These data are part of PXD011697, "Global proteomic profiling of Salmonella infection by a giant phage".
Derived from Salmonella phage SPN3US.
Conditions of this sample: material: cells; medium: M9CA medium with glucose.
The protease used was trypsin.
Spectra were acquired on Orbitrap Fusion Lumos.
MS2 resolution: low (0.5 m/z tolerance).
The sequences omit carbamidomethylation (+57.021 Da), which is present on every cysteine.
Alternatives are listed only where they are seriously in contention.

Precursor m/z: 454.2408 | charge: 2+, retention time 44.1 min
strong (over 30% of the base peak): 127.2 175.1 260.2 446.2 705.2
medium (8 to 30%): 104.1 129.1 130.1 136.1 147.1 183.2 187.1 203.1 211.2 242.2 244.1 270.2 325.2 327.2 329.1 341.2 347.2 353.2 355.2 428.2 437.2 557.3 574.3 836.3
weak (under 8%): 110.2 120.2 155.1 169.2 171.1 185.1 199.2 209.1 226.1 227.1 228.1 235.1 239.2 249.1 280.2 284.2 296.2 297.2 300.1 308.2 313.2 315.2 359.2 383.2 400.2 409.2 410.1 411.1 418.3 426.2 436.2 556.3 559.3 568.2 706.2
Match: AMMQSVLK
Probability: 99%
PTMs: none
Calculated mass: 906.4667 Da
Share of listed intensity explained: 49%
Bond coverage: 7 of 7
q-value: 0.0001
Neutral mass: 906.467 Da
Annotated peaks: 104.1 = M immonium | 129.1 = y1-H2O | 147.1 = y1 | 175.1 = a2 | 185.1 = b2-H2O | 203.1 = b2 | 242.2 = y2-H2O | 260.2 = y2 | 341.2 = y3-H2O | 353.2 = y6++ | 359.2 = y3 | 446.2 = y4 | 556.3 = y5-H2O | 557.3 = y5-NH3 | 574.3 = y5 | 705.2 = y6 | 706.2 = y6 iso1 | 836.3 = y7